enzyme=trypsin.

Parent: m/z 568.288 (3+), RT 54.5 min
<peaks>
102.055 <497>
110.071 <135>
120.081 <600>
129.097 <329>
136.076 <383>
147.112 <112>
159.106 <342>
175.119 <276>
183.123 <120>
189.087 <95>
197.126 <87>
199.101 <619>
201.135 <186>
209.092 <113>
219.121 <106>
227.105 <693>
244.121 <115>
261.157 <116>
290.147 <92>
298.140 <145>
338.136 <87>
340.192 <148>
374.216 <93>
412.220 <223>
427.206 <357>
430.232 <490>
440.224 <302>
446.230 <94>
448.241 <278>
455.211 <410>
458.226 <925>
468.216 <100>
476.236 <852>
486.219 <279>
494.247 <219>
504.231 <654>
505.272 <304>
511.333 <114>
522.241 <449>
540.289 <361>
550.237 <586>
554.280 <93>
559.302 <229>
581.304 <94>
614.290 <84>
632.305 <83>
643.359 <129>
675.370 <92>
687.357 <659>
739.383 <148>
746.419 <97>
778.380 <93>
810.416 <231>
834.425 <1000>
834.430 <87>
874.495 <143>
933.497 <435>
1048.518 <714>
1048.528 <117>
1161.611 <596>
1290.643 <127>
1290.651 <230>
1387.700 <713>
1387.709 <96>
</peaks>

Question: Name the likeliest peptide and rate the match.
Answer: VSEPELDVFFLHDR (99%)

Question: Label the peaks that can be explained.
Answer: 175.119 y1 +R, 290.147 y2 +D, 427.206 y3 +H, 540.289 y4 +L, 687.357 y5 +F, 834.425 y6 +F, 933.497 y7 +V, 1048.518 y8 +D, 1161.611 y9 +L, 581.304 y9^2+, 1290.651 y10 +E, 1387.700 y11 +P, 298.140 b3-H2O, 455.211 int. PELD, 554.280 int. PELDV, 102.055 imm(E), 110.071 imm(H), 120.081 imm(F)

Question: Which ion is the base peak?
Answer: The identity of the m/z 834.425 peak is y6: the last 6 residues (FFLHDR), charge 1+.

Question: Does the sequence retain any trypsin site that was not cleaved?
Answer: It has none.